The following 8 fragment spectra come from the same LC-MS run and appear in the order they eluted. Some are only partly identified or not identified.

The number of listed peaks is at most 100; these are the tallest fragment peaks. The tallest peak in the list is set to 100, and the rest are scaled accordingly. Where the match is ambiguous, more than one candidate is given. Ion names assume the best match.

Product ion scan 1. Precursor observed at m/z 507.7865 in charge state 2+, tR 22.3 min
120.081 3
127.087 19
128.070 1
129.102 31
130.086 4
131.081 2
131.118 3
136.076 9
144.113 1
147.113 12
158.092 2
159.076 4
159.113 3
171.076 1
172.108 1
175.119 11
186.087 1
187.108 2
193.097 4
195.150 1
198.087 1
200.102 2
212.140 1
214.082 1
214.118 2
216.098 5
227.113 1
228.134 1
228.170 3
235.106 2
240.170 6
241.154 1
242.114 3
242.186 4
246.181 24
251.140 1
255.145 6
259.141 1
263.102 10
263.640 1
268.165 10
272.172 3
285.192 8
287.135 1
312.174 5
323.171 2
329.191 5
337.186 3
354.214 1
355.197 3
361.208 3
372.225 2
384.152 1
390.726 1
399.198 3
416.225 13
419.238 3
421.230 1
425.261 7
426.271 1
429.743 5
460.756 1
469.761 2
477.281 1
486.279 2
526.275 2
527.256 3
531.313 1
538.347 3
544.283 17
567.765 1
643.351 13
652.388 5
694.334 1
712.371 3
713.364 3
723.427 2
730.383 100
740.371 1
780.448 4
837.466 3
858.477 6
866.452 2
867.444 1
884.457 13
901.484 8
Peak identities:
  175.119 y1
  272.172 y2
  329.191 y3
  416.225 y4
  544.283 y5
  643.351 y6
  730.383 y7
  901.484 y8
  285.192 b2
  372.225 b3
  158.092 y1-NH3
  255.145 y2-NH3
  399.198 y4-NH3
  200.102 y4-NH3++
  526.275 y5-H2O
  527.256 y5-NH3
  263.640 y5-H2O++
  712.371 y7-H2O
  713.364 y7-NH3
  884.457 y8-NH3
  268.165 b2-NH3
  354.214 b3-H2O
  355.197 b3-NH3
  159.113 int. SV-CO
  187.108 int. SV
  198.087 int. QS-H2O
  216.098 int. QS
  228.134 int. VQ
  242.114 int. SGP
  259.141 int. K(+43.01)S
Assignment: IK(+43.01)SVQSGPR, leaning; (+43.01)-IKSVQSGPR, doubtful
The doubt is over which residue is modified.

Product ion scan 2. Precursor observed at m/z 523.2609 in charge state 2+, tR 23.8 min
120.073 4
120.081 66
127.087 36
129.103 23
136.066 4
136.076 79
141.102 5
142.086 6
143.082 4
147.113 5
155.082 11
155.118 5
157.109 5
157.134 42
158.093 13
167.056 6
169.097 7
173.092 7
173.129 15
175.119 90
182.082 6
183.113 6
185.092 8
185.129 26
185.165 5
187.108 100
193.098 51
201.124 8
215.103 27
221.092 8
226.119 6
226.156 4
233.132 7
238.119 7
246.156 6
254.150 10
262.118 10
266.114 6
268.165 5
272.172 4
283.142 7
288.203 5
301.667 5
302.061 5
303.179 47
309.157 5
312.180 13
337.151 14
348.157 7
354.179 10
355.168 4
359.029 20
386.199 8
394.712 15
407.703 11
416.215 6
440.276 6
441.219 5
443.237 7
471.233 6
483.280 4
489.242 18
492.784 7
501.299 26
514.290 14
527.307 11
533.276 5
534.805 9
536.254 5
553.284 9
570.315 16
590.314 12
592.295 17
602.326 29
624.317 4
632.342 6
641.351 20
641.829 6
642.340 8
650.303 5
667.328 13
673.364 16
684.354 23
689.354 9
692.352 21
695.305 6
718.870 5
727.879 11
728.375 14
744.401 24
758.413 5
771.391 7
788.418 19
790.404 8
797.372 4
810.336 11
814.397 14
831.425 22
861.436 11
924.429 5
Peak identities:
  175.119 y1
  312.180 y2
  483.280 y3
  570.315 y4
  684.354 y5
  831.425 y6
  416.215 y6++
  215.103 b2
  157.109 y1-H2O
  158.093 y1-NH3
  553.284 y4-NH3
  667.328 y5-NH3
  814.397 y6-NH3
  407.703 y6-NH3++
  187.108 a2
  120.081 imm F
Assignment: DVFNSK(+43.01)HR, fairly confident

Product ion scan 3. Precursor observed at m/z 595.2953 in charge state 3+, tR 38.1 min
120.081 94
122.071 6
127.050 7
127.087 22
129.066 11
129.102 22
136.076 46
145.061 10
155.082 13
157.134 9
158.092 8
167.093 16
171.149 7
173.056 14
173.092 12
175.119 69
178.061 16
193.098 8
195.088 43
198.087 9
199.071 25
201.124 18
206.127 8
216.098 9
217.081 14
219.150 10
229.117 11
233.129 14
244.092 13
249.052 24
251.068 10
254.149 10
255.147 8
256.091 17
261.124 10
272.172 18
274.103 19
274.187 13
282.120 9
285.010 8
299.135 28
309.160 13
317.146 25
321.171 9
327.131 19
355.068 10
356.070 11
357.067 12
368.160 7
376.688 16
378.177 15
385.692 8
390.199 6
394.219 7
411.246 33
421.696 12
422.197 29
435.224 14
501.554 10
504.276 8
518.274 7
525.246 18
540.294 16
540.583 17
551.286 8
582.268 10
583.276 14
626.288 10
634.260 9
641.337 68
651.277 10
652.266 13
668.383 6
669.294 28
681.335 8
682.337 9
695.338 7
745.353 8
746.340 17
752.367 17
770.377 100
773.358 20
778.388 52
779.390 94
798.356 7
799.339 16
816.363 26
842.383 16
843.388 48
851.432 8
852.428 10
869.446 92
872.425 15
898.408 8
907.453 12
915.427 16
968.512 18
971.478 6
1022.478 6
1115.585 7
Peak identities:
  175.119 y1
  274.187 y2
  411.246 y3
  206.127 y3++
  641.337 y5
  321.171 y5++
  770.377 y6
  385.692 y6++
  869.446 y7
  435.224 y7++
  968.512 y8
  1115.585 y9
  195.088 b2
  282.120 b3
  669.294 b6
  816.363 b7
  915.427 b8
  158.092 y1-NH3
  394.219 y3-NH3
  752.367 y6-H2O
  376.688 y6-H2O++
  851.432 y7-H2O
  852.428 y7-NH3
  651.277 b6-H2O
  652.266 b6-NH3
  798.356 b7-H2O
  799.339 b7-NH3
  898.408 b8-NH3
  167.093 a2
  199.071 int. SE-H2O
  201.124 int. VE-CO
  217.081 int. SE
  229.117 int. VE
  120.081 imm F
Assignment: GHSK(+43.01)SEFVVETEHVR, fairly confident

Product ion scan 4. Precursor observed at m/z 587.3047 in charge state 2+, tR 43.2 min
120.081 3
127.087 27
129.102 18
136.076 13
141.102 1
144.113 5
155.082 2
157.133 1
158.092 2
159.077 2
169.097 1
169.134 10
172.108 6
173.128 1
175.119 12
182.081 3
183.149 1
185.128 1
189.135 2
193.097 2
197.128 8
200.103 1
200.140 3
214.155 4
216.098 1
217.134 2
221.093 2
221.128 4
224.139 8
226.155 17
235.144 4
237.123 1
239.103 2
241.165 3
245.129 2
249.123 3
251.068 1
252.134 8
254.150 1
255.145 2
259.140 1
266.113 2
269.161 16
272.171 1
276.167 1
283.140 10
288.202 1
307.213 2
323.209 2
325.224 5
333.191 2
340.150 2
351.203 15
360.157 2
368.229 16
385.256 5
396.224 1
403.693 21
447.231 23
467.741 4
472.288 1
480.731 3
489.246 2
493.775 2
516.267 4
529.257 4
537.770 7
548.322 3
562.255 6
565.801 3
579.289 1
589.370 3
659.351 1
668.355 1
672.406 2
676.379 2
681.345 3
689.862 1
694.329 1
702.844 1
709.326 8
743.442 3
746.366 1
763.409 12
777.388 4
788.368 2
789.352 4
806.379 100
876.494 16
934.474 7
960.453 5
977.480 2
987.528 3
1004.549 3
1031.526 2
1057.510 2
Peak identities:
  175.119 y1
  276.167 y2
  447.231 y4
  562.255 y5
  709.326 y6
  806.379 y7
  403.693 y7++
  977.480 y8
  489.246 y8++
  537.770 y9++
  197.128 b2
  368.229 b3
  158.092 y1-NH3
  259.140 y2-NH3
  788.368 y7-H2O
  789.352 y7-NH3
  960.453 y8-NH3
  480.731 y8-NH3++
  1057.510 y9-NH3
  529.257 y9-NH3++
  351.203 b3-NH3
  169.134 a2
  216.098 int. NT
  217.134 int. PF-CO
  241.165 int. PK(+43.01)-CO
  245.129 int. PF
  269.161 int. PK(+43.01)
  360.157 int. PFD
  120.081 imm F
Assignment: VPK(+43.01)PFDGNTR, fairly confident

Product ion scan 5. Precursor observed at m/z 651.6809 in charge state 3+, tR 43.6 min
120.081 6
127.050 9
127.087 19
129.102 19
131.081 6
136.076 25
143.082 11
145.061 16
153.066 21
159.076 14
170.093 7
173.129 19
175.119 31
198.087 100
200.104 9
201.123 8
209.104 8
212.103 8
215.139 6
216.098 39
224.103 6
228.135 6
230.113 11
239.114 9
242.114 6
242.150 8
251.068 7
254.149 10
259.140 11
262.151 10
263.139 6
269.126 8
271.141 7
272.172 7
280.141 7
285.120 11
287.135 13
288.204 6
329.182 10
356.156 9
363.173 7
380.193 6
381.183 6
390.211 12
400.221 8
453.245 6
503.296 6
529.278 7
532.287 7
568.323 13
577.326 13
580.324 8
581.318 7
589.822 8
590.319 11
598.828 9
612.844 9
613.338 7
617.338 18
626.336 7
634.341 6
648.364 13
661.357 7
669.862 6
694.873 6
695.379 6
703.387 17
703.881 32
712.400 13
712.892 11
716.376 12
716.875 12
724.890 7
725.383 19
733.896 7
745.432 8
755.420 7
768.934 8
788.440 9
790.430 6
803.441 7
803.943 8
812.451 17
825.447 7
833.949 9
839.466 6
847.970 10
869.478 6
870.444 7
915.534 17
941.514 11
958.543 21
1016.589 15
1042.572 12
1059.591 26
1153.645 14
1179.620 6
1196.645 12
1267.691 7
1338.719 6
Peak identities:
  175.119 y1
  262.151 y2
  390.211 y3
  503.296 y4
  617.338 y5
  788.440 y6
  958.543 y8
  1059.591 y9
  1196.645 y10
  598.828 y10++
  1267.691 y11
  634.341 y11++
  1338.719 y12
  669.862 y12++
  733.896 y13++
  790.430 y14++
  833.949 y15++
  869.478 y16++
  145.061 b2
  216.098 b3
  287.135 b4
  941.514 y8-NH3
  1042.572 y9-NH3
  1179.620 y10-NH3
  589.822 y10-H2O++
  590.319 y10-NH3++
  661.357 y12-NH3++
  724.890 y13-H2O++
  725.383 y13-NH3++
  825.447 y15-NH3++
  127.050 b2-H2O
  198.087 b3-H2O
  269.126 b4-H2O
  356.156 b5-H2O
  716.875 b15-H2O++
  259.140 a4
  131.081 int. SA-CO
  143.082 int. AA
  159.076 int. SA
  173.129 int. SI-CO
  200.104 int. QA
  201.123 int. SI
  209.104 int. AH
  212.103 int. SAA-H2O
  228.135 int. NL
  230.113 int. SAA
  239.114 int. HT
  242.150 int. IQ
  271.141 int. QAA
  280.141 int. AAH
  329.182 int. SIQ
  400.221 int. ASIQ
Assignment: GSAASIQAAHTGIK(+43.01)NLQSR, leaning

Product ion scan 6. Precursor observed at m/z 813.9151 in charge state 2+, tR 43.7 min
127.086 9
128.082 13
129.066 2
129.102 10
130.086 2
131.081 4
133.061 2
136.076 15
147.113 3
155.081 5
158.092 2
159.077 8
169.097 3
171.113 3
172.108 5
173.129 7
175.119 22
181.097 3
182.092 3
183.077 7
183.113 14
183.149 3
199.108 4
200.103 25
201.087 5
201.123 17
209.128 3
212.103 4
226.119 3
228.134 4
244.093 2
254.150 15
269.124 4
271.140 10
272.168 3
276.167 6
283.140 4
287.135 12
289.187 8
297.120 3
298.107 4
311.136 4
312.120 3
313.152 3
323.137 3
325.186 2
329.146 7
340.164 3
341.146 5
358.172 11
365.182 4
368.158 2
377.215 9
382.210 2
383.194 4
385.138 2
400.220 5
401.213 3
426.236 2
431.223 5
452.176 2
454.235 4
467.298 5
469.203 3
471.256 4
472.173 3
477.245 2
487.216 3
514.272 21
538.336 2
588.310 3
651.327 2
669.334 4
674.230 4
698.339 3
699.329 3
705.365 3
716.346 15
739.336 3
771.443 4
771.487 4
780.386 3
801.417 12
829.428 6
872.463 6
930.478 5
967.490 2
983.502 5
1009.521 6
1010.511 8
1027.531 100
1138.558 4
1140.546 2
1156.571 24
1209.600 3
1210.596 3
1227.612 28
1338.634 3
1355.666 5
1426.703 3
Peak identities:
  175.119 y1
  276.167 y2
  377.215 y3
  514.272 y4
  716.346 y5
  829.428 y6
  930.478 y7
  1027.531 y8
  1156.571 y9
  1227.612 y10
  1355.666 y11
  1426.703 y12
  201.123 b2
  400.220 b4
  471.256 b5
  158.092 y1-NH3
  698.339 y5-H2O
  1009.521 y8-H2O
  1010.511 y8-NH3
  1138.558 y9-H2O
  1209.600 y10-H2O
  1210.596 y10-NH3
  1338.634 y11-NH3
  669.334 y11-H2O++
  183.113 b2-H2O
  254.150 b3-H2O
  382.210 b4-H2O
  383.194 b4-NH3
  780.386 b8-H2O
  173.129 a2
  131.081 int. SA-CO
  159.077 int. SA
  171.113 int. PT-CO
  172.108 int. AQ-CO
  181.097 int. PT-H2O
  183.077 int. AE-H2O
  199.108 int. PT
  200.103 int. AQ
  201.087 int. AE
  269.124 int. SAQ-H2O
  271.140 int. AQA
  287.135 int. SAQ
  311.136 int. QAE-H2O
  329.146 int. QAE
  340.164 int. HTT
  358.172 int. SAQA
  651.327 int. PTIW(+15.99)H
Assignment: LSAQAEPTIW(+15.99)HTTR, leaning

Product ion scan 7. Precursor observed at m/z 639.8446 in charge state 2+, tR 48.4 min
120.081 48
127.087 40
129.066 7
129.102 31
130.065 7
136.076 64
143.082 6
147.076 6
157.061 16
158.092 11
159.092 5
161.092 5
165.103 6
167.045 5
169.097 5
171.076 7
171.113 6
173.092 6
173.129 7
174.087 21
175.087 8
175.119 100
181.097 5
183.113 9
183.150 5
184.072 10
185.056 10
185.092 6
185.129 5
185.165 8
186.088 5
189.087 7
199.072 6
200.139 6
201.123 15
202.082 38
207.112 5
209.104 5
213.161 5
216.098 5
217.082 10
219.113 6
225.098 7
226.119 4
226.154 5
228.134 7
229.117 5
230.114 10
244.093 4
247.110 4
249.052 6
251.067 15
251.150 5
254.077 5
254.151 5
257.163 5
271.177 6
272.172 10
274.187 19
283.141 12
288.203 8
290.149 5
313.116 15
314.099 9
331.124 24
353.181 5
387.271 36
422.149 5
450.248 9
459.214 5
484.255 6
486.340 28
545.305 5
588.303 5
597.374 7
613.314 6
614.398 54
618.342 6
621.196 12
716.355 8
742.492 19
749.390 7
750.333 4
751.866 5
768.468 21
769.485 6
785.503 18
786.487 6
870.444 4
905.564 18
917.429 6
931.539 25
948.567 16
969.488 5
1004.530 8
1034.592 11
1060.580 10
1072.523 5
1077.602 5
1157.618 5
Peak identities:
  175.119 y1
  274.187 y2
  387.271 y3
  486.340 y4
  614.398 y5
  785.503 y6
  948.567 y7
  1077.602 y8
  202.082 b2
  331.124 b3
  158.092 y1-NH3
  257.163 y2-NH3
  597.374 y5-NH3
  768.468 y6-NH3
  931.539 y7-NH3
  1060.580 y8-NH3
  184.072 b2-H2O
  185.056 b2-NH3
  313.116 b3-H2O
  314.099 b3-NH3
  174.087 a2
  185.165 int. VL-CO
  189.087 int. SE-CO
  199.072 int. SE-H2O
  200.139 int. QV-CO
  213.161 int. VL
  217.082 int. SE
  228.134 int. QV
  136.076 imm Y
Assignment: NSEYK(+43.01)QVLVR, fairly confident

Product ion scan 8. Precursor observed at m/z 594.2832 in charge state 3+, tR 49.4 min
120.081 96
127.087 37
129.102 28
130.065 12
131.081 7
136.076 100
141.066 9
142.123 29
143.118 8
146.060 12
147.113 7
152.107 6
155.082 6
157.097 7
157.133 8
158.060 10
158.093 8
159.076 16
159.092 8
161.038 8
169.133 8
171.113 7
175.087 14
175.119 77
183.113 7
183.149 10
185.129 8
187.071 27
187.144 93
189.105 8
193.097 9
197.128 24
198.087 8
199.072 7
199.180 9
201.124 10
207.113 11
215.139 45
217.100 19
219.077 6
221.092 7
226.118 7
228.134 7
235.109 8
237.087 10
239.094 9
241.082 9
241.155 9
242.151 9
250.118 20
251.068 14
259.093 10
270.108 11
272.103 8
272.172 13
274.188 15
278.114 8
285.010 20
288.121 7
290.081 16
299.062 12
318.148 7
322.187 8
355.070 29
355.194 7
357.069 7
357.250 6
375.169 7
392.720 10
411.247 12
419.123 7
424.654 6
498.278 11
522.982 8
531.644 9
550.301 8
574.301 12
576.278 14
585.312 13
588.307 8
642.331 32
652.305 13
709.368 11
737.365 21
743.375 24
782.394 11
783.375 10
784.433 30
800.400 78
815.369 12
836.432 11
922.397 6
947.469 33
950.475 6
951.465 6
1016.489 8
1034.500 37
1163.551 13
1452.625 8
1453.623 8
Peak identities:
  175.119 y1
  274.188 y2
  411.247 y3
  498.278 y4
  585.312 y5
  642.331 y6
  743.375 y7
  800.400 y8
  947.469 y9
  1034.500 y10
  1163.551 y11
  1452.625 y14
  215.139 b2
  158.093 y1-NH3
  782.394 y8-H2O
  783.375 y8-NH3
  1016.489 y10-H2O
  197.128 b2-H2O
  187.144 a2
  131.081 int. GT-CO
  141.066 int. GT-H2O
  159.076 int. GT
  161.038 int. CG
  187.071 int. GE
  189.105 int. IC-CO
  207.113 int. SF-CO
  217.100 int. IC
  235.109 int. SF
  241.082 int. EE-H2O
  259.093 int. EE
  290.081 int. CGE
  318.148 int. TIC
  375.169 int. TICG
  419.123 int. CGEE
  120.081 imm F
  1453.623 y14 M+1
Assignment: ITICGEESFGTGSSHVR as its M+1 isotope, fairly confident

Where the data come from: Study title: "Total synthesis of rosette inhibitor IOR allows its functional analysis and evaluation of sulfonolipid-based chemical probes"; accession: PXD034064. The study examines the function and protein binding partners of the bacterial sulfonolipid IOR-1A, an inhibitor of rosette formation in the choanoflagellate Salpingoeca rosetta. Synthetic photoaffinity IOR probes were applied to live cells or lysates of S. rosetta and of the bacteria Algoriphagus machipongonensis and Echinicola pacifica. After UV crosslinking, probe-bound proteins were enriched and identified by chemical proteomics. Digestion enzyme: trypsin.